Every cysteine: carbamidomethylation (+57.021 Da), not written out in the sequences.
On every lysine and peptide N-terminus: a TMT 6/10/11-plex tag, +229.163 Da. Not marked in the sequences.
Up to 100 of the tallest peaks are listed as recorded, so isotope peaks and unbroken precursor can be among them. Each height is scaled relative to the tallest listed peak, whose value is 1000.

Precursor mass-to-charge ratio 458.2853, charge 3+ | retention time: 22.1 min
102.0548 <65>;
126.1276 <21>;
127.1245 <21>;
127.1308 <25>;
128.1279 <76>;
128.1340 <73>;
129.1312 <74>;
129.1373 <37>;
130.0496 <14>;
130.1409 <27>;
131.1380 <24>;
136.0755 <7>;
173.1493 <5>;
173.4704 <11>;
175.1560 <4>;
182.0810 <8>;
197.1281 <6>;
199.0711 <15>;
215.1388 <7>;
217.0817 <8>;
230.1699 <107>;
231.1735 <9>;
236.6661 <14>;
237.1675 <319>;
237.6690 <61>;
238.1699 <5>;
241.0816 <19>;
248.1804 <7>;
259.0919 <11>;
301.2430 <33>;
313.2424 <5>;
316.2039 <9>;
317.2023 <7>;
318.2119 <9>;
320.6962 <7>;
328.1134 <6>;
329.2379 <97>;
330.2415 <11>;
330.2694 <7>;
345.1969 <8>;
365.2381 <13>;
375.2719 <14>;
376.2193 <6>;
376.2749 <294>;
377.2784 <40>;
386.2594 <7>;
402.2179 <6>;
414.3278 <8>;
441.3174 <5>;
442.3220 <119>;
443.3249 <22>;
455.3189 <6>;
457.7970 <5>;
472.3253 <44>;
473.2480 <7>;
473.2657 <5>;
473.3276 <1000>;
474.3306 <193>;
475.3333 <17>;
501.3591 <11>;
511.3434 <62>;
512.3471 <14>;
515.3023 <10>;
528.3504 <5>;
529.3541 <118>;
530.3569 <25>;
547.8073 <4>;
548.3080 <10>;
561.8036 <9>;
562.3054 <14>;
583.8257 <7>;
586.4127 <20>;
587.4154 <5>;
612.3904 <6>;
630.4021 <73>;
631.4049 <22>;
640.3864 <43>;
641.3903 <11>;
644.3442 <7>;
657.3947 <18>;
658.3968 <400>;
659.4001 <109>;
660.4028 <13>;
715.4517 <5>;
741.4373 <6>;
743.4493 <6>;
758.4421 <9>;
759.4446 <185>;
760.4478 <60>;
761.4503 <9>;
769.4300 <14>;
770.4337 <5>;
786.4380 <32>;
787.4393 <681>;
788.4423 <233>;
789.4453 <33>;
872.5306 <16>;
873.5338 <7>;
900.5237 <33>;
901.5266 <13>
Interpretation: VLSEELPK, high, 99%
PTMs: only the fixed ones | Molecular formula: C57[13C]8H111N11[15N]2O18 | Monoisotopic mass: 1371.8379 Da | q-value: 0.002 | Taxon: Chaetomium thermophilum | Measured neutral mass: 1371.834 Da | Order not fixed by the main ion series: none
Peaks accounted for:
imm E 102.05
reporter 126.13
reporter 127.12
reporter 127.13
reporter 128.13
reporter 128.13
reporter 129.13
reporter 129.14
reporter 130.14
reporter 131.14
int SE-H2O 199.07
int SE 217.08
whole tag 230.17
whole tag M+1 231.17
y2^2 237.17
y2^2 M+1 237.67
y2^2 M+2 238.17
int EE-H2O 241.08
int EE 259.09
a1 301.24
b1 329.24
b1 M+1 330.24
y1 376.27
y1 M+1 377.28
a2 414.33
b2 442.32
b2 M+1 443.32
y2-H2O 455.32
y2 473.33
y2 M+1 474.33
y2 M+2 475.33
a3 501.36
b3-H2O 511.34
b3-H2O M+1 512.35
b3 529.35
b3 M+1 530.36
y3 586.41
y3 M+1 587.42
a4 630.40
a4 M+1 631.40
b4-H2O 640.39
b4-H2O M+1 641.39
b4 658.40
b4 M+1 659.40
b4 M+2 660.40
y4 715.45
a5 759.44
a5 M+1 760.45
a5 M+2 761.45
b5-H2O 769.43
b5-H2O M+1 770.43
b5 787.44
b5 M+1 788.44
b5 M+2 789.45
a6 872.53
a6 M+1 873.53
b6 900.52
b6 M+1 901.53

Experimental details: This one is from Thermochaetoides thermophila. Conditions of this sample: strain: CGMCC 3.17990; material: mycelium; medium: CCM medium; time: 3 days growth; temperature: 30, 50 and 55 °C mixed in one TMT set; fraction: 15. Protease used: trypsin. For these measurements the instrument was Q Exactive Plus and fragmentation was done by HCD.